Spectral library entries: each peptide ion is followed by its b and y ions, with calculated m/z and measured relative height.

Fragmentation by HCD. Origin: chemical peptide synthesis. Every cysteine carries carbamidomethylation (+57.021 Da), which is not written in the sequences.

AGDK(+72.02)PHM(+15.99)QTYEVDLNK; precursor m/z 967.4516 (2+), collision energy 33
(147.113, 470) (y1)
(244.093, 129) (b3)
(261.156, 999) (y2)
(374.240, 444) (y3)
(444.209, 210) (b4)
(489.267, 369) (y4)
(588.335, 175) (y5)
(673.788, 103) (b11++)
(678.321, 330) (b6)
(745.851, 185) (y12++)
(825.356, 95) (b7)
(953.415, 179) (b8)
(981.489, 212) (y8)
(1054.462, 160) (b9)
(1346.568, 143) (b11)
(1490.694, 109) (y12)
(1560.663, 119) (b13)

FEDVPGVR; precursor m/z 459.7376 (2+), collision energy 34
(175.119, 277) (y1)
(214.634, 46) (y4++)
(277.118, 267) (b2)
(331.209, 55) (y3)
(392.145, 395) (b3)
(428.262, 999) (y4)
(491.214, 29) (b4)
(527.330, 601) (y5)
(642.357, 716) (y6)
(771.400, 257) (y7)

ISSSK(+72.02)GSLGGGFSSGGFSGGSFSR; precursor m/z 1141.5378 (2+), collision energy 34
(175.119, 346) (y1)
(201.123, 197) (b2)
(262.151, 221) (y2)
(288.155, 266) (b3)
(409.219, 272) (y3)
(553.273, 183) (y5)
(610.294, 323) (y6)
(697.326, 422) (y7)
(901.416, 158) (y9)
(958.438, 375) (y10)
(1045.470, 272) (y11)
(1132.502, 507) (y12)
(1336.592, 265) (y14)
(1393.613, 373) (y15)
(1450.635, 999) (y16)
(1563.719, 233) (y17)
(1650.751, 257) (y18)
(1707.772, 220) (y19)

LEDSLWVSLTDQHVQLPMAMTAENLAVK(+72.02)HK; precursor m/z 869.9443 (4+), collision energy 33
(147.113, 269) (y1)
(243.134, 993) (b2)
(284.172, 748) (y2)
(358.161, 597) (b3)
(445.193, 588) (b4)
(484.288, 974) (y3)
(541.304, 85) (y9++)
(558.277, 314) (b5)
(583.356, 541) (y4)
(591.828, 139) (y10++)
(654.393, 999) (y5)
(657.348, 127) (y11++)
(692.866, 108) (y12++)
(744.356, 191) (b6)
(767.477, 410) (y6)
(778.396, 96) (y20+++)
(806.913, 492) (y14++)
(812.404, 103) (b14++)
(843.425, 145) (b7)
(876.434, 94) (b15++)
(878.784, 174) (y23+++)
(881.520, 699) (y7)
(911.807, 184) (y24+++)
(1010.563, 858) (y8)
(1081.600, 854) (y9)
(1182.648, 954) (y10)
(1217.615, 119) (y21++)
(1274.156, 124) (y22++)
(1313.688, 588) (y11)
(1317.673, 325) (y23++)
(1384.725, 362) (y12)
(1515.766, 124) (y13)
(1612.819, 717) (y14)
(1853.961, 103) (y16)

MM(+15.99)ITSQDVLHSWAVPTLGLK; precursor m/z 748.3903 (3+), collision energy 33
(147.113, 155) (y1)
(260.197, 77) (y2)
(279.083, 963) (b2)
(317.218, 240) (y3)
(392.167, 159) (b3)
(430.302, 131) (y4)
(493.215, 47) (b4)
(531.350, 52) (y5)
(604.843, 163) (y11++)
(628.403, 999) (y6)
(661.385, 32) (y12++)
(710.919, 54) (y13++)
(727.471, 189) (y7)
(768.433, 37) (y14++)
(798.508, 235) (y8)
(832.462, 50) (y15++)
(875.978, 168) (y16++)
(926.502, 454) (y17++)
(983.044, 350) (y18++)
(984.588, 254) (y9)
(1056.562, 29) (y19++)
(1071.620, 465) (y10)
(1208.679, 343) (y11)
(1321.763, 153) (y12)
(1535.858, 42) (y14)

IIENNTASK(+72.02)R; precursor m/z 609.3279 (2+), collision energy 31
(175.119, 142) (y1)
(227.175, 526) (b2)
(317.680, 4) (y5++)
(356.218, 77) (b3)
(374.701, 1) (y6++)
(375.235, 59) (y2)
(431.723, 12) (y7++)
(462.267, 216) (y3)
(470.261, 22) (b4)
(496.244, 10) (y8++)
(533.304, 369) (y4)
(552.786, 20) (y9++)
(584.304, 28) (b5)
(634.352, 254) (y5)
(685.352, 4) (b6)
(748.395, 245) (y6)
(756.389, 1) (b7)
(843.421, 1) (b8)
(862.438, 469) (y7)
(991.480, 999) (y8)
(1104.564, 106) (y9)

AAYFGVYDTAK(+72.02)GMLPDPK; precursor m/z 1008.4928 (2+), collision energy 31
(143.081, 56) (b2)
(147.113, 101) (y1)
(244.166, 999) (y2)
(306.145, 539) (b3)
(359.193, 31) (y3)
(453.213, 39) (b4)
(456.245, 632) (y4)
(510.235, 217) (b5)
(569.329, 191) (y5)
(609.303, 156) (b6)
(658.812, 6) (b12++)
(700.370, 64) (y6)
(704.345, 21) (y12++)
(753.879, 14) (y13++)
(757.391, 345) (y7)
(772.366, 37) (b7)
(782.390, 23) (y14++)
(829.400, 4) (b15++)
(887.393, 22) (b8)
(935.440, 23) (b17++)
(937.456, 26) (y16++)
(957.507, 139) (y8)
(988.441, 17) (b9)
(1028.544, 92) (y9)
(1129.592, 152) (y10)
(1244.619, 196) (y11)
(1259.594, 18) (b11)
(1407.682, 339) (y12)
(1447.656, 16) (b13)
(1506.751, 38) (y13)
(1560.740, 12) (b14)
(1563.772, 92) (y14)
(1710.841, 30) (y15)
(1772.820, 12) (b16)

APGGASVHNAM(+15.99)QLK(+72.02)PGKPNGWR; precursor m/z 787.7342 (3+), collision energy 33
(169.097, 85) (b2)
(175.119, 76) (y1)
(226.119, 42) (b3)
(283.140, 111) (b4)
(354.177, 35) (b5)
(396.193, 47) (b9++)
(456.246, 156) (y8++)
(505.230, 29) (b11++)
(540.278, 36) (b7)
(556.304, 63) (y9++)
(569.259, 113) (b12++)
(629.315, 346) (y5)
(677.337, 45) (b8)
(791.379, 36) (b9)
(814.432, 75) (y7)
(862.417, 33) (b10)
(911.485, 999) (y8)
(1004.513, 66) (y17++)
(1097.053, 102) (y20++)
(1111.601, 178) (y9)
(1224.685, 50) (y10)
(1250.595, 101) (b13)
(1450.711, 41) (b14)

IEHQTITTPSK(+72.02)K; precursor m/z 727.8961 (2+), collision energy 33
(147.113, 301) (y1)
(243.134, 49) (b2)
(347.229, 298) (y2)
(380.193, 672) (b3)
(434.261, 100) (y3)
(508.251, 264) (b4)
(531.314, 999) (y4)
(606.833, 739) (y10++)
(609.299, 153) (b5)
(632.361, 245) (y5)
(671.354, 156) (y11++)
(722.383, 132) (b6)
(733.409, 380) (y6)
(846.493, 235) (y7)
(924.479, 93) (b8)
(947.541, 871) (y8)
(1075.599, 464) (y9)
(1212.658, 130) (y10)

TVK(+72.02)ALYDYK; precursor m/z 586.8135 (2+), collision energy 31
(147.113, 639) (y1)
(201.123, 545) (b2)
(310.176, 471) (y2)
(401.239, 173) (b3)
(425.203, 314) (y3)
(432.229, 11) (b7++)
(472.277, 222) (b4)
(486.755, 53) (y7++)
(536.290, 58) (y8++)
(701.350, 273) (y5)
(772.388, 357) (y6)
(972.504, 999) (y7)
(1026.514, 37) (b8)
(1071.572, 10) (y8)